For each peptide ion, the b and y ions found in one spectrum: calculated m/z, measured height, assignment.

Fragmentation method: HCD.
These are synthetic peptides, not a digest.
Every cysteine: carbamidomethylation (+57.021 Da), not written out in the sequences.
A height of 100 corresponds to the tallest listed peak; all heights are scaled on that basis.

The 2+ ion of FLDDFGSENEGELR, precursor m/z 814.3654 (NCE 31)
175.119 16 y1
261.160 30 b2
288.203 21 y2
376.187 17 b3
474.267 26 y4
491.214 21 b4
717.353 25 y6
846.395 21 y7
933.427 37 y8
990.449 100 y9
1137.517 40 y10
1252.544 33 y11
1367.571 78 y12

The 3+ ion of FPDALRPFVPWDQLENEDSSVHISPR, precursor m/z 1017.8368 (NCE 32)
175.119 17 y1
245.128 14 b2
272.172 21 y2
305.177 16 y5++
359.204 64 y3
360.155 5 b3
398.227 3 y7++
441.743 13 y8++
472.288 31 y4
522.287 5 b9++
544.277 5 b5
570.814 6 b10++
609.347 39 y5
620.799 6 y11++
663.853 3 b11++
700.378 17 b6
708.415 11 y6
721.367 12 b12++
741.863 5 y13++
785.396 17 b13++
795.447 12 y7
797.430 8 b7
882.479 30 y8
906.459 4 b15++
944.499 12 b8
963.481 9 b16++
997.506 35 y9
1004.972 15 y17++
1028.002 3 b17++
1043.567 100 b9
1126.549 19 y10
1176.566 4 y20++
1240.592 45 y11
1254.617 3 y21++
1290.611 6 b22++
1326.699 10 b11
1346.677 6 y23++
1347.153 6 b23++
1369.634 39 y12
1404.191 5 y24++
1441.726 26 b12
1482.718 12 y13
1569.785 8 b13
1682.869 4 b14
1725.804 5 y15

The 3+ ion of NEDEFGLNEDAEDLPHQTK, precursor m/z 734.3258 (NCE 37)
147.113 8 y1
244.093 57 b2
248.160 11 y2
257.143 1 y4++
305.669 7 y5++
359.120 32 b3
376.219 19 y3
488.162 9 b4
513.278 25 y4
519.764 1 y9++
610.331 100 y5
635.231 1 b5
692.252 3 b6
698.821 3 y12++
723.415 22 y6
783.873 1 y14++
805.336 3 b7
838.442 15 y7
967.484 11 y8
1038.521 14 y9
1153.548 15 y10
1282.591 5 y11
1396.634 6 y12
1509.718 1 y13
1566.740 1 y14

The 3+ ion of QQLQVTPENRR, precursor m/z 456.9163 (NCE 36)
166.114 1 y2++
175.119 57 y1
223.135 50 y3++
257.124 8 b2
287.656 2 y4++
331.220 3 y2
336.183 85 y5++
370.208 7 b3
386.707 65 y6++
436.241 83 y7++
500.270 92 y8++
556.812 100 y9++
574.306 4 y4
597.815 5 b10++
620.841 10 y10++
671.358 43 y5
772.406 13 y6
871.474 8 y7

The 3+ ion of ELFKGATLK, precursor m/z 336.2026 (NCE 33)
147.113 76 y1
181.126 1 y3++
260.197 39 y2
309.203 14 y6++
361.245 31 y3
382.737 9 y7++
432.282 9 y4
439.279 1 y8++
489.303 100 y5
617.398 25 y6
764.466 3 y7

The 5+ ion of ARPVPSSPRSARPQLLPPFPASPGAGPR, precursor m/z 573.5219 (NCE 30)
175.119 1 y1
228.146 2 b2
261.163 1 b5++
272.172 1 y2
277.656 30 y6++
321.172 7 y7++
329.193 2 y3
396.722 2 b8++
400.230 3 y4
405.217 18 y9++
424.267 2 b4
457.252 12 y5
496.611 2 b14+++
534.306 13 b15+++
554.305 35 y6
572.001 64 b16+++
604.352 5 b17+++
632.346 1 y13++
636.702 3 b18+++
641.337 17 y7
680.384 1 b13++
685.725 100 b19+++
712.374 8 y8
718.076 1 b20+++
741.755 9 b21+++
770.766 14 b22+++
781.761 1 y23+++
809.426 12 y9
814.112 3 y24+++
915.013 1 y18++

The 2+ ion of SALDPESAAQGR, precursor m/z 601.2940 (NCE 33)
159.076 33 b2
175.119 5 y1
232.140 4 y2
272.160 14 b3
360.199 4 y3
387.187 16 b4
408.204 57 y8++
431.236 8 y4
465.717 7 y9++
484.240 1 b5
502.273 7 y5
589.305 24 y6
613.283 1 b6
718.348 10 y7
815.401 100 y8
930.428 22 y9
1043.512 4 y10

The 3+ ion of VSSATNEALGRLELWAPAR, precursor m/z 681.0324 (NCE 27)
175.119 2 y1
187.108 22 b2
274.140 2 b3
300.666 1 y5++
343.209 7 y3
345.177 2 b4
414.246 9 y4
446.225 1 b5
543.781 2 b11++
556.322 2 y9++
560.267 1 b6
584.833 20 y10++
600.323 14 b12++
600.325 14 y5
641.375 17 y11++
664.844 3 b13++
676.893 35 y12++
689.310 1 b7
713.409 10 y6
721.386 1 b14++
741.415 22 y13++
798.436 40 y14++
814.426 1 b15++
842.452 4 y7
848.960 59 y15++
873.431 1 b9
884.479 32 y16++
927.995 100 y17++
955.536 3 y8
971.511 78 y18++

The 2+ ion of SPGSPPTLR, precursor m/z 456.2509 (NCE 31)
175.119 6 y1
185.092 20 b2
242.114 27 b3
243.655 2 y4++
288.203 1 y2
292.182 28 y5++
329.146 15 b4
335.698 1 y6++
389.251 2 y3
412.735 27 y8++
426.198 1 b5
486.303 24 y4
583.356 100 y5
670.388 21 y6
727.410 69 y7
737.383 1 b8
824.462 3 y8

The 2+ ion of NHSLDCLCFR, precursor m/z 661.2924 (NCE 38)
175.119 22 y1
252.109 85 b2
322.187 8 y2
339.141 12 b3
482.218 12 y3
567.252 2 b5
604.271 7 y9++
755.333 68 y5
870.360 42 y6
983.444 44 y7
1070.476 100 y8

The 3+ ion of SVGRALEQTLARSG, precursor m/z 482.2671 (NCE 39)
163.071 9 y2
187.108 24 b2
236.137 1 b5++
252.150 3 y5++
292.679 1 b6++
319.172 16 y3
390.210 100 y4
400.230 15 b4
471.267 15 b5
503.294 80 y5
528.296 6 b10++
584.352 25 b6
601.336 5 y11++
604.341 74 y6
629.847 81 y12++
679.381 7 y13++
713.394 51 b7
732.400 24 y7
841.453 13 b8
861.442 9 y8
942.500 2 b9
974.527 5 y9
1045.564 6 y10

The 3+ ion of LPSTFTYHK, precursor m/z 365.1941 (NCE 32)
147.113 100 y1
211.144 13 b2
274.645 3 y4++
284.172 48 y2
348.179 4 y5++
398.703 5 y6++
442.219 11 y7++
447.235 22 y3
490.745 14 y8++
548.283 32 y4
695.351 23 y5
796.399 21 y6
883.431 38 y7